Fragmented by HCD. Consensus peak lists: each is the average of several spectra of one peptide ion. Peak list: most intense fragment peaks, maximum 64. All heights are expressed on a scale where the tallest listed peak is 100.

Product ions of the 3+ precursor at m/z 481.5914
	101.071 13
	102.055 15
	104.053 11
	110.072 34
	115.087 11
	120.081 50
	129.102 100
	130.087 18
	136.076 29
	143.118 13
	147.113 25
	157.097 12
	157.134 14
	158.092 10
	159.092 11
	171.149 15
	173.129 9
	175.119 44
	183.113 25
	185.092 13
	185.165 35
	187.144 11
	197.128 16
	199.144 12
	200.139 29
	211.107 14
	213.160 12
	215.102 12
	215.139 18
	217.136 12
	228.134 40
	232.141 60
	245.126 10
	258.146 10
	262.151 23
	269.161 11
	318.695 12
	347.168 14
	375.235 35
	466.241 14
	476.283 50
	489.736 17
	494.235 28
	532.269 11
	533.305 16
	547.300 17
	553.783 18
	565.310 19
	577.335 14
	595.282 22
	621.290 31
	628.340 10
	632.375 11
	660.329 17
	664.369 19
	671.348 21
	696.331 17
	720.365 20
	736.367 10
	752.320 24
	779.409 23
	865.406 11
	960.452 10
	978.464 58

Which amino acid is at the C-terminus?
Arginine, written R.

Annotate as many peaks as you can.
* 110.072 = Imm-H
* 158.092 = y1-NH3
* 175.119 = y1
* 200.139 = a3
* 228.134 = b3
* 245.126 = y2-NH3
* 262.151 = y2
* 375.235 = y3
* 466.241 = b5
* 476.283 = y4
* 547.300 = b6-H2O
* 565.310 = b6
* 577.335 = y5
* 779.409 = b8

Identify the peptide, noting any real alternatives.
1. GGLHTVVDSTTLSR | confident

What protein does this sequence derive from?
HTH-type transcriptional regulator HdfR (hdfR, P0A8R9), residues 237 to 250.

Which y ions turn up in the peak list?
y1, y2, y3, y4 and y5.

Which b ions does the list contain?
b3, b5, b6 and b8.